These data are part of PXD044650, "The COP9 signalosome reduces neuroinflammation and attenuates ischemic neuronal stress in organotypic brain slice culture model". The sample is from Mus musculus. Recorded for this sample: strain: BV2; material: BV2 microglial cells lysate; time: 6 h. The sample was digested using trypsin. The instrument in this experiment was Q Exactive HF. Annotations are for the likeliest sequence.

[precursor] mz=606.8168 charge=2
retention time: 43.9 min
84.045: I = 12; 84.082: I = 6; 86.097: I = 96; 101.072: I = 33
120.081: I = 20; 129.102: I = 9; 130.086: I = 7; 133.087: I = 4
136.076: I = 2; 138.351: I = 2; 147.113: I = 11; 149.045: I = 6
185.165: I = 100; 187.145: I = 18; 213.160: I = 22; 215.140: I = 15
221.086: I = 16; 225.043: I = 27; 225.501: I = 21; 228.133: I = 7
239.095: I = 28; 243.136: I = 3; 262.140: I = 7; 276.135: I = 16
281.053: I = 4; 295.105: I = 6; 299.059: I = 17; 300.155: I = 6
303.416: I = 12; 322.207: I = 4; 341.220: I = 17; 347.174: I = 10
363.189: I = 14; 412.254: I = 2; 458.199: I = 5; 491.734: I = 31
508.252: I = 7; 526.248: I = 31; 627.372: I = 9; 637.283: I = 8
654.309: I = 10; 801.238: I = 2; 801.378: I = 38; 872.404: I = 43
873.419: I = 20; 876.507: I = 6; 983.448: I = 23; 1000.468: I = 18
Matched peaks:
- 147.113: y1
- 262.140: y2
- 363.189: y3
- 526.248: y4
- 654.309: y5
- 801.378: y6
- 872.404: y7
- 1000.468: y8
- 213.160: b2
- 341.220: b3
- 412.254: b4
- 129.102: y1-18
- 130.086: y1-17
- 637.283: y5-17
- 983.448: y8-17
- 491.734: y8-18^2+
- 185.165: a2
- 228.133: VQ internal
- 276.135: FQ internal
- 347.174: QAF internal
- 84.045: imm. Q-17
- 84.082: imm. K-17
- 86.097: imm. L/I
- 101.072: imm. Q
- 120.081: imm. F
- 136.076: imm. Y
Leading candidate: LVQAFQYTDK, 0.99
Mods: none
Elemental formula: C56H85N13O17
Monoisotopic mass: 1211.6186 Da
Bond coverage: 8 of 9
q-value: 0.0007
Species: Mus musculus
Neutral mass: 1211.619 Da
Order taken from the database: L1-V2